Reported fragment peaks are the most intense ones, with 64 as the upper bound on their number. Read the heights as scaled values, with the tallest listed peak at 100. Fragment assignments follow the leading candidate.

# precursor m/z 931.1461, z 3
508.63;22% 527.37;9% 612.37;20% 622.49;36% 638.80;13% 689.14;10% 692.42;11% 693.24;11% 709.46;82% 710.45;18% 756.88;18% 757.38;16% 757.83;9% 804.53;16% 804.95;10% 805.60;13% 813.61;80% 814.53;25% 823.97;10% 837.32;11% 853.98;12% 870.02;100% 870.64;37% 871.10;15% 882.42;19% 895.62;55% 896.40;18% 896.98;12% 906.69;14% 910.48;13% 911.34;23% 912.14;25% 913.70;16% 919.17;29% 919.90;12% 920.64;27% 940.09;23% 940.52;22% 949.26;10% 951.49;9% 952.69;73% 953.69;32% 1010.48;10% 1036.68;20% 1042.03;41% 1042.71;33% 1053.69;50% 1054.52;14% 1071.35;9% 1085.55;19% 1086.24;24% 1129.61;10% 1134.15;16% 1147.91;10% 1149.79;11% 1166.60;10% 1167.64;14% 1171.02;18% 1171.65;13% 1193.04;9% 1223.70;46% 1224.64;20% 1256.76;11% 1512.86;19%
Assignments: 527.37 -> y7(2+) | 622.49 -> y3 | 692.42 -> b10(2+) or y4-NH3 | 709.46 -> y4 | 710.45 -> y4+i | 756.88 -> b11(2+) | 804.53 -> b12-H2O(2+) | 813.61 -> b12(2+) | 870.02 -> b13(2+) | 895.62 -> y5 | 920.64 -> y14(2+) or b14(2+) | 940.09 -> b15-H2O(2+) | 949.26 -> b15(2+) | 952.69 -> y6 or b6 | 1036.68 -> y7-NH3 | 1042.03 -> b16(2+) | 1053.69 -> y7 | 1054.52 -> y7+i | 1085.55 -> b17(2+) | 1223.70 -> b9 | 1224.64 -> b9+i | 1512.86 -> b11
Top candidate: [TMTpro]-AFDINSDGVC[Carbamidomethyl]ELITGWSNGK[TMTpro] (0.99)
Chemical formula: C110[13C]14H193N27[15N]4O39S; Theoretical neutral mass: 2790.4144 Da; Precursor mass error: +0.8 ppm; Intensity explained: 54%; Bonds covered: 7 of 19; Protein: BBSome complex member BBS2 (Bbs2, Q9CWF6); Residues: 249-268; Cleavage: one end was not made by the enzyme; Order not shown by the fragments: A1-V9, C10-E11, T14-G15, N18-K20

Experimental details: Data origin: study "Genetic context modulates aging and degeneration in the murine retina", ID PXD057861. The material is from Mus musculus. The enzyme used for digestion was trypsin. Fragmentation by CID; spectra measured on Orbitrap Eclipse. Fragment m/z values are accurate only to about 0.5.